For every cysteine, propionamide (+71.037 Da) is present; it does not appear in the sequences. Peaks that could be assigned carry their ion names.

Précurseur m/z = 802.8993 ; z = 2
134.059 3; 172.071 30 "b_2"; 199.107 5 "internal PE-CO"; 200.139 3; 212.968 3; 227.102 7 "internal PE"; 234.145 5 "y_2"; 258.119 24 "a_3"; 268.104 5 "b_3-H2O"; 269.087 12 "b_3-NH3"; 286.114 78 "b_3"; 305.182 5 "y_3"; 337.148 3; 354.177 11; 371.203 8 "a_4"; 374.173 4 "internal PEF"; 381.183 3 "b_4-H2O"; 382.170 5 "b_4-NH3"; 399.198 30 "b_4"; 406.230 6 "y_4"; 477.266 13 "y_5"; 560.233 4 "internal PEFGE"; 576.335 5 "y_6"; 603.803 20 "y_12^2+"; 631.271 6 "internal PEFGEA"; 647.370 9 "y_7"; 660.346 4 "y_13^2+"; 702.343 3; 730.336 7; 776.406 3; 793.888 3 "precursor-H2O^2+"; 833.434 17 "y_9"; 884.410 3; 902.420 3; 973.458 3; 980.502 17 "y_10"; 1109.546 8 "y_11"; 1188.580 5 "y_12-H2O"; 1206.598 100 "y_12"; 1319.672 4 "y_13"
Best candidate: NGNLPEFGEAVATASK
Posterior probability: 99%
PTMs: none | Precursor mass error: -0.1 ppm | Matched intensity: 91% | Bond coverage: 12 of 15 | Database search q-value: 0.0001 | Protein: Talin 1 (TLN1, A0AAA9RW41) | Position in protein: 1433-1448

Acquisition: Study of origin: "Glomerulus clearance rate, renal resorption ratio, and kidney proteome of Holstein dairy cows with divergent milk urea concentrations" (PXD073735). The material is from Bos taurus. The sample: strain: German Holstein; material: kidney cortex and medulla; medium: total mixed ration, 15% crude protein. Peptides were produced with trypsin as the protease. The mass spectrometer used for acquisition was Q Exactive HF.